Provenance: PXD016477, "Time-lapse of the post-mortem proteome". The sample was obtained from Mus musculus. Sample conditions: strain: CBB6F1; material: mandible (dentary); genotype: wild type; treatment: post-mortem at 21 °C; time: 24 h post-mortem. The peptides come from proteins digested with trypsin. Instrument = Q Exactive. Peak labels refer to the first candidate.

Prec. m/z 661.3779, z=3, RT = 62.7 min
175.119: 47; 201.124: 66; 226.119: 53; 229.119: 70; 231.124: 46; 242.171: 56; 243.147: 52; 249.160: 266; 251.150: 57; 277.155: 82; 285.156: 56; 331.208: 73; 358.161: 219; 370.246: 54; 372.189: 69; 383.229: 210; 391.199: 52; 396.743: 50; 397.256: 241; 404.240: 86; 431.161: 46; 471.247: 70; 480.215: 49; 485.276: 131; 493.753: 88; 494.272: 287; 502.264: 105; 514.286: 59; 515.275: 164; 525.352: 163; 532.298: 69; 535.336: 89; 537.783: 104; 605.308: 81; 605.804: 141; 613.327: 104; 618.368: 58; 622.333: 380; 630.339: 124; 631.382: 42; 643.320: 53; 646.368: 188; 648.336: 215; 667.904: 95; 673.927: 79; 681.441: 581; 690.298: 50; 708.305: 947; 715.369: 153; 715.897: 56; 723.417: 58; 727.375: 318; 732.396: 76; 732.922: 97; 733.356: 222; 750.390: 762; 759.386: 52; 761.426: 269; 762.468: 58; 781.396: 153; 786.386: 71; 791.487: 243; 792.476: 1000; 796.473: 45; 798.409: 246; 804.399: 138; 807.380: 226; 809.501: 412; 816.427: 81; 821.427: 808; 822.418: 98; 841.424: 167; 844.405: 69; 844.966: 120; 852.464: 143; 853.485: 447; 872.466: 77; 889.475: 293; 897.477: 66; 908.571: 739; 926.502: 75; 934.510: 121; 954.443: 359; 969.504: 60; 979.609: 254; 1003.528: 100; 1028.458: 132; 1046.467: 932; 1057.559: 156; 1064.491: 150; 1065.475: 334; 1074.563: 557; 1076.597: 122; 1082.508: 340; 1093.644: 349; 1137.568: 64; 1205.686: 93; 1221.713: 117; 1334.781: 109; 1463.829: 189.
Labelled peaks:
m/z 397.256: y(3) +HIK
m/z 525.352: y(4) +K
m/z 681.441: y(6) +GV
m/z 809.501: y(7) +Q
m/z 908.571: y(8) +V
m/z 979.609: y(9) +A
m/z 1093.644: y(10) +N
m/z 1221.713: y(11) +Q
m/z 1334.781: y(12) +I
m/z 667.904: y(12) 2+
m/z 1463.829: y(13) +E
m/z 796.473: y(14) 2+ +K
m/z 853.485: y(15) 2+ +N
m/z 277.155: b(2) +YI
m/z 391.199: b(3) +N
m/z 648.336: b(5) +KE
m/z 761.426: b(6) +I
m/z 889.475: b(7) +Q
m/z 1003.528: b(8) +N
m/z 502.264: b(8) 2+
m/z 1074.563: b(9) +A
m/z 537.783: b(9) 2+
m/z 792.476: y(7)-NH3
m/z 396.743: y(7)-NH3 2+
m/z 723.417: y(13)-H2O 2+
m/z 844.966: y(15)-NH3 2+
m/z 251.150: b(4)-H2O 2+
m/z 872.466: b(7)-NH3
m/z 493.753: b(8)-NH3 2+
m/z 249.160: a(2)
m/z 285.156: int(NAV)
m/z 372.189: int(NKE)
m/z 485.276: int(INKE)
Likeliest peptide: YINKEIQNAVQGVKHIK (99%)
Modifications: none; Chemical formula: C89H148N26O25; Calculated mass: 1981.1109 Da; Intensity explained: 40%; Bonds covered: 12 of 16; Protein: Clusterin (Clu, Q06890); Residues: 40-56; Protein's organism: Mus musculus